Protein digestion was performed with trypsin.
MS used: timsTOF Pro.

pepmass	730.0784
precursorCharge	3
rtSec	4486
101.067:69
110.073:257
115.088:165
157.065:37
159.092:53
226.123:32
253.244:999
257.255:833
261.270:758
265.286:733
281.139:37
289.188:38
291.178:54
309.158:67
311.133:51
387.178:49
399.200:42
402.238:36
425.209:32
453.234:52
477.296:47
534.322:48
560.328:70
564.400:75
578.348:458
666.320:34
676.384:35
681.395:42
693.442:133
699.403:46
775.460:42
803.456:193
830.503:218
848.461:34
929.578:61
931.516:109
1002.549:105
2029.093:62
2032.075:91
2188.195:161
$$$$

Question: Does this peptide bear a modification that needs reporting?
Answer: Yes. Modification(s): a TMTpro tag on the N-terminus and a TMTpro tag on K13.

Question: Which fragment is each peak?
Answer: {"y2 +K[TMTpro]L": 564.40, "y3 +E": 693.44, "y4 +H": 830.50, "y5 +V": 929.58, "b2 +[TMTpro]-TA": 477.30, "b3 +T": 578.35, "b5 +PQ": 803.46, "b6 +Q": 931.52, "b7 +A": 1002.55, "b3-H2O": 560.33, "a5": 775.46, "imm. H": 110.07}

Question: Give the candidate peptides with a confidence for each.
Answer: [TMTpro]-TATPQQAQEVHEK[TMTpro]L - secure